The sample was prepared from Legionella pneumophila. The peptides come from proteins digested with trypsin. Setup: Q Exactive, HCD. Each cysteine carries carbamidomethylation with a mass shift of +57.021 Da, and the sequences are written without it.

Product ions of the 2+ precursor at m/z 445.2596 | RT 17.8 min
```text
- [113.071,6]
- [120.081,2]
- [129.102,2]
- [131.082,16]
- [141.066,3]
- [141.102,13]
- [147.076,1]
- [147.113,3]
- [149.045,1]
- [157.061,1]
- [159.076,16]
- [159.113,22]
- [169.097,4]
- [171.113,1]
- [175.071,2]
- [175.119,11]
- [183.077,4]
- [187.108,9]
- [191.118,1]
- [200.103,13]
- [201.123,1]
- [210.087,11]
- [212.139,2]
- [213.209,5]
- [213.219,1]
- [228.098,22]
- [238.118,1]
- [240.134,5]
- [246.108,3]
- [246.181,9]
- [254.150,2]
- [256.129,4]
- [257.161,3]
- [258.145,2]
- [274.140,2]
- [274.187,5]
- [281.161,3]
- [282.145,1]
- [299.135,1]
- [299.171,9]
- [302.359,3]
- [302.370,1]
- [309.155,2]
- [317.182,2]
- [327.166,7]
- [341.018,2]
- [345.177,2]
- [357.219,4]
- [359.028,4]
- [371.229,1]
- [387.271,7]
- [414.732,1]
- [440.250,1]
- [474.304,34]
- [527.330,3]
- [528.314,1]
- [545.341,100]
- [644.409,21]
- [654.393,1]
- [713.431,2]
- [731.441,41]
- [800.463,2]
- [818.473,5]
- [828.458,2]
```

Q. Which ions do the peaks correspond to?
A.
175.12,y1+ +R
274.19,y2+ +V
387.27,y3+ +I
474.30,y4+ +S
545.34,y5+ +A
644.41,y6+ +V
731.44,y7+ +S
818.47,y8+ +S
159.08,b2+ +AS
246.11,b3+ +S
345.18,b4+ +V
257.16,y2-NH3+
527.33,y5-H2O+
528.31,y5-NH3+
713.43,y7-H2O+
357.22,y7-H2O++
800.46,y8-H2O+
141.07,b2-H2O+
228.10,b3-H2O+
327.17,b4-H2O+
131.08,a2+
317.18,a4+
147.08,int. SS-CO
157.06,int. SS-H2O
159.11,int. SV-CO
169.10,int. SV-H2O
171.11,int. VA
175.07,int. SS
187.11,int. SV
201.12,int. SI
240.13,int. SVA-H2O
256.13,int. SSV-H2O
258.15,int. SVA
274.14,int. SSV
371.23,int. VASI

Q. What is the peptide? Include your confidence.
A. ASSVASIVR
Est. probability: 0.99

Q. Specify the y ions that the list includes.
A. y1, y2, y3, y4, y5, y6, y7 and y8.

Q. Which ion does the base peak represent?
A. The ion at m/z 545.341 is y5+, corresponding to the last 5 residues (ASIVR), charge 1+.

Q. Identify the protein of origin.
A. ATP synthase subunit alpha 2 (atpA2, Q5ZR99), residues 206 to 214.